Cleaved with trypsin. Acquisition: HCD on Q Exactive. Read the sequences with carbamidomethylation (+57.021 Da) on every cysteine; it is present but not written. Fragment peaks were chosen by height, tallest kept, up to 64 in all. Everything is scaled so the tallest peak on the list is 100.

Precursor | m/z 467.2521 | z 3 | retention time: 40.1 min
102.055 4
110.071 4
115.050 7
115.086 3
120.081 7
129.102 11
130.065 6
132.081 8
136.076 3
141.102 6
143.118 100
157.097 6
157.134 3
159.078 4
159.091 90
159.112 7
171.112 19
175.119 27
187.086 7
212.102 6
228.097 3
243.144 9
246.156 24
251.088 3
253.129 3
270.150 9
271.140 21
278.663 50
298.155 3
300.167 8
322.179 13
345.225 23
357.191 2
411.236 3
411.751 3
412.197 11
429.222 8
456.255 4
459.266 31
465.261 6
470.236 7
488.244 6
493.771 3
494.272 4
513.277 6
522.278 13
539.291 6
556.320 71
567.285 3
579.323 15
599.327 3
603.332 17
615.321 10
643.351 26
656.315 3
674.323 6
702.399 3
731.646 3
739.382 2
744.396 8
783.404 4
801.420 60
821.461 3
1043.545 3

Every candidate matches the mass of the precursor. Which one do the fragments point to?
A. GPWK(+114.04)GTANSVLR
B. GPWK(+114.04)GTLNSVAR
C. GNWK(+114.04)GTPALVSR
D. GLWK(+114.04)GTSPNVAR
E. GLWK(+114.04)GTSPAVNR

GLWK(+114.04)GTSPNVAR, labeled D. Per candidate, the matched b and y ions number 1 for A, 3 for B, 1 for C, 17 for D and 15 for E.

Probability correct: 99%
Peak labels: a2 = 143.118, GT internal = 159.078, imm W = 159.091, b2 = 171.112, y1 = 175.119, PN internal = 212.102, y2 = 246.156, y5-NH3²⁺ = 270.150, y5²⁺ = 278.663, b4²⁺ = 300.167, y6²⁺ = 322.179, y3 = 345.225, b3 = 357.191, WK(+114.04) internal = 429.222, y4 = 459.266, K(+114.04)GTS internal = 488.244, y9-H2O²⁺ = 513.277, y9²⁺ = 522.278, y5-NH3 = 539.291, y5 = 556.320, b4 = 599.327, y10²⁺ = 615.321, y6 = 643.351, b6-H2O = 739.382, y7 = 744.396, y8-H2O = 783.404, y8 = 801.420, y9 = 1043.545